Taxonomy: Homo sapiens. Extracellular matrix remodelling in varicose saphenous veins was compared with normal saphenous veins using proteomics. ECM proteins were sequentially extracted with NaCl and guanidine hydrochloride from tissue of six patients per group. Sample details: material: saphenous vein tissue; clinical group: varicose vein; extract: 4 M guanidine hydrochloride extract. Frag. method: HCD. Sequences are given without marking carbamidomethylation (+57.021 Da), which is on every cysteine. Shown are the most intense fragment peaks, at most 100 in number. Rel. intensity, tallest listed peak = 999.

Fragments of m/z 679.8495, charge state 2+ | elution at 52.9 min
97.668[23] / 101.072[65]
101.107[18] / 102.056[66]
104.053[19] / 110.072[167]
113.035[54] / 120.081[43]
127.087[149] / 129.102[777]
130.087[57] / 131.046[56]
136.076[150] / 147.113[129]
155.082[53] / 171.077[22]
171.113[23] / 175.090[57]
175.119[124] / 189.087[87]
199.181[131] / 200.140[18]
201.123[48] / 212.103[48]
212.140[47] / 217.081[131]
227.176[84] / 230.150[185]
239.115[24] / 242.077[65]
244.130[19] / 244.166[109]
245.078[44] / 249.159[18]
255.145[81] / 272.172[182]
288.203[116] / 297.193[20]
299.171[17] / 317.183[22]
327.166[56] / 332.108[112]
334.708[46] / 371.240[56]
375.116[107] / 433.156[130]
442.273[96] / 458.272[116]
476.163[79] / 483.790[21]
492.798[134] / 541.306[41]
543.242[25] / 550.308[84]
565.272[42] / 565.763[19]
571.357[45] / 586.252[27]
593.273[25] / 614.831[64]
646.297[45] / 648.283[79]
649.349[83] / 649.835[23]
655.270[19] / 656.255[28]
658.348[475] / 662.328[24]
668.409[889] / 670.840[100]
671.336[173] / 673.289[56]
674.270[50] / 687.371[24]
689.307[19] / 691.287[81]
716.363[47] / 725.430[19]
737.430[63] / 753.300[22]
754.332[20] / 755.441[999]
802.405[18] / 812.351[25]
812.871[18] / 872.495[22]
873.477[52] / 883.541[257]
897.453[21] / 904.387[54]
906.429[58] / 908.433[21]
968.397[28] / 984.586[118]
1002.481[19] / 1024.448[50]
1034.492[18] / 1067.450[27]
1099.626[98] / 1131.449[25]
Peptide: (carb)-SEDTKSPLSVPR, very high, 99%
Molecular formula: C56H95N17O22; Calculated mass: 1357.6838 Da; Precursor mass error: +0.5 ppm; Protein: Sorbin and SH3 domain-containing protein 1 (SORBS1, Q9BX66); Precursor neutral mass: 1357.684 Da; Residues the ladder does not order: none
Explained peaks:
y1 175.119
y2 272.172
y3 371.240
y4 458.272
y5 571.357
y6 668.409
y6^2 334.708
y7 755.441
y8 883.541
y8^2 442.273
y9 984.586
y9^2 492.798
y10 1099.626
y10^2 550.308
y11^2 614.831
b1 131.046
b3 375.116
b4 476.163
b6 691.287
y2-NH3 255.145
y7-H2O 737.430
y9-H2O^2 483.790
y10-H2O^2 541.306
b2-H2O 242.077
b5-H2O 586.252
b6-NH3 674.270
prec-H2O^2 670.840
prec-NH3^2 671.336
int DT-CO 189.087
int LS 201.123
int TK-H2O 212.140
int DT 217.081
int TK 230.150
int ED 245.078
int TKS-H2O 299.171
int TKS 317.183
imm(K) 101.107
imm(E) 102.056